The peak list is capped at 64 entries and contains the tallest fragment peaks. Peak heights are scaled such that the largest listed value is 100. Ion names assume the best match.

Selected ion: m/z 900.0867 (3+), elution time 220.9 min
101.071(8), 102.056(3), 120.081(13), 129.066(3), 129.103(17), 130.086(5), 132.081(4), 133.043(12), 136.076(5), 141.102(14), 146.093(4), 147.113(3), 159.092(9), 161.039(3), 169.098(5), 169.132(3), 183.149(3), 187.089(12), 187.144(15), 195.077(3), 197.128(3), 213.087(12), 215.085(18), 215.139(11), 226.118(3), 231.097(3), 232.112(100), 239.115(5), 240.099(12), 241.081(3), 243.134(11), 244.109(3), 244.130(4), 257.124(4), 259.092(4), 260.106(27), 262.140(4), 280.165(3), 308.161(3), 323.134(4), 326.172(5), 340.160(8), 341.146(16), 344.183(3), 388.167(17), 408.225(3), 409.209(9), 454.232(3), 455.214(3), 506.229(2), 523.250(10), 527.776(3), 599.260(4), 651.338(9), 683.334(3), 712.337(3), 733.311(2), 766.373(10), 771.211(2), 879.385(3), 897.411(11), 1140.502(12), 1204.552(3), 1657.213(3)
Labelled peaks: y1 +K = 147.113 | y2 +D = 262.140 | y3 +F = 409.209 | y4 +N = 523.250 | y5 +K = 651.338 | y5²⁺ = 326.172 | y6 +D = 766.373 | y7 +M = 897.411 | y9 +GW = 1140.502 | b2 +C[Carbamidomethyl]V = 260.106 | b3 +Q = 388.167 | y1-H2O = 129.103 | y1-NH3 = 130.086 | y2-H2O = 244.130 | y4-NH3 = 506.229 | b5-H2O = 599.260 | b6-H2O = 712.337 | a1 = 133.043 | a2 = 232.112 | int(TI-CO) = 187.144 | int(TI-H2O) = 197.128 | int(ET-H2O) = 213.087 | int(TI) = 215.139 | int(ET) = 231.097 | int(EE-H2O) = 241.081 | int(IE) = 243.134 | int(GW) = 244.109 | int(QQ) = 257.124 | int(EE) = 259.092 | int(TIE) = 344.183 | imm(Q) = 101.071 | imm(E) = 102.056 | imm(F) = 120.081 | imm(W) = 159.092
Ranking:
1. C[Carbamidomethyl]VQQTIETIEENIGWMDKNFDK, probability 0.90
PTMs: carbamidomethylation on C1
Calculated monoisotopic mass: 2697.2415 Da
Precursor mass error: -1.2 ppm
Matched intensity: 70%
Bonds covered: 10 of 21
Protein: Endoplasmic reticulum aminopeptidase 1 (ERAP1, Q9NZ08)
Location: 907-928
Protein's organism: Homo sapiens
Measured neutral mass: 2697.238 Da
Stretches of unproven order: C1-V2, Q4-I13, G14-W15

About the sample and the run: Derived from Homo sapiens. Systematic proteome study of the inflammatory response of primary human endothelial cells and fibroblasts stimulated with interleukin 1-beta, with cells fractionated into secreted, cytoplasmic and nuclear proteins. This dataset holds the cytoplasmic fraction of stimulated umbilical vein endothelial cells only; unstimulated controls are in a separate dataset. Sample conditions: strain: HUVEC (primary human umbilical vein endothelial cells); material: endothelial cells; treatment: interleukin 1-beta; extract: cytoplasmic fraction; method: Q Exactive, data-dependent acquisition, label-free. Digestion protease: trypsin. Frag. method: HCD.